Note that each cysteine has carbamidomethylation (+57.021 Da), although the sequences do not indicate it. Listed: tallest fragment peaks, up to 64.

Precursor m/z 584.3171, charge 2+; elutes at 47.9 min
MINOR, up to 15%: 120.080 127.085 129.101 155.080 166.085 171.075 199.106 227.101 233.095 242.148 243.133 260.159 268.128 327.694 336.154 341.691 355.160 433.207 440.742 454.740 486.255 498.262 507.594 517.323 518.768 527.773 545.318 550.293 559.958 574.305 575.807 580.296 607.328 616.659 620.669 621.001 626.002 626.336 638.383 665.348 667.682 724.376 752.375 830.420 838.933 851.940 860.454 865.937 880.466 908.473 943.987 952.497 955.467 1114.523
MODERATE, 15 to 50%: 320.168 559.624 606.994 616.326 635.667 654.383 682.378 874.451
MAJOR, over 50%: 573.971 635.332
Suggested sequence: RQLFHPEQL
Confidence: 0.75
Next best: RQIFHPEQL (0.25)
Measured neutral mass: 1166.620 Da
Assigned peaks, taking the likeliest candidate:
immonium F	120.080
y2-H2O	242.148
y2-NH3	243.133
y2	260.159
b5²⁺	341.691
b7²⁺	454.740
y4	486.255
a4	517.323
b8²⁺	518.768
b4	545.318
parent-NH3²⁺	575.807
a5	654.383
b5-NH3	665.348
b5	682.378
y6-H2O	752.375
b7	908.473

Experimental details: Sample species: Homo sapiens. The digesting enzyme was chymotrypsin. Instrument and fragmentation method: Orbitrap Eclipse, HCD.